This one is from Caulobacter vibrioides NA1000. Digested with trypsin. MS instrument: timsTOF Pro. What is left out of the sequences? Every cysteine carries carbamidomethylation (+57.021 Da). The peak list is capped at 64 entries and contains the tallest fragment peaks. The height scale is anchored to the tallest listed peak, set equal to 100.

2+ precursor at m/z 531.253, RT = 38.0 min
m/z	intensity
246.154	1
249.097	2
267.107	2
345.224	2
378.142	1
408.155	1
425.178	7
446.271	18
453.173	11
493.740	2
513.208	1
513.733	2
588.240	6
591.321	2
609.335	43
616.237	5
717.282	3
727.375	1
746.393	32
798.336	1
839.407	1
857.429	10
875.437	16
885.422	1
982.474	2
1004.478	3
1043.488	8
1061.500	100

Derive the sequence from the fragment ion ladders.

The precursor ion at m/z 531.253 carries charge 2+, so its neutral mass is 1060.491 Da.

y series, read from the C-terminus, starting from water plus a proton (19.018):
y2 246.154: +227.136 = a mass that would fit A + R, or L/I + N, or Q + V
y3 345.224: +99.070 = V
y4 446.271: +101.047 = T
y5 609.335: +163.064 = Y
y6 746.393: +137.058 = H
y7 875.437: +129.044 = E
y8 1004.478: +129.041 = E
Going from the last y ion to the whole peptide (MH+): 57.02 = G

Starting from a proton (1.007), the b series reads from the N-terminus:
b ion 453.173: +452.166 = a gap of unknown composition
b ion 616.237: +163.064 = Y
b ion 717.282: +101.045 = T
Last b ion to whole peptide (MH+, less water): 326.21 = a gap of unknown composition

These singly charged ions give only part of the sequence: GEEHYTV[227.136 Da].

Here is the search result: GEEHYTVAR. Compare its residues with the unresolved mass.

AR weighs 227.138, for the gap of 227.136.
The whole peptide comes to 1060.494 Da, against 1060.491 measured.

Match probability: 0.99
Fragment ions: prec at 1061.50, y5 at 609.34, y6 at 746.39, y4 at 446.27, y7 at 875.44, b4 at 453.17, y7-H2O at 857.43, a4 at 425.18, a5 at 588.24, b5 at 616.24, b6 at 717.28, y8 at 1004.48, y3 at 345.22, y8-H2O 2+ at 493.74, y5-H2O at 591.32, int. EH at 267.11, int. EH-H2O at 249.10, y2 at 246.15, b7-H2O at 798.34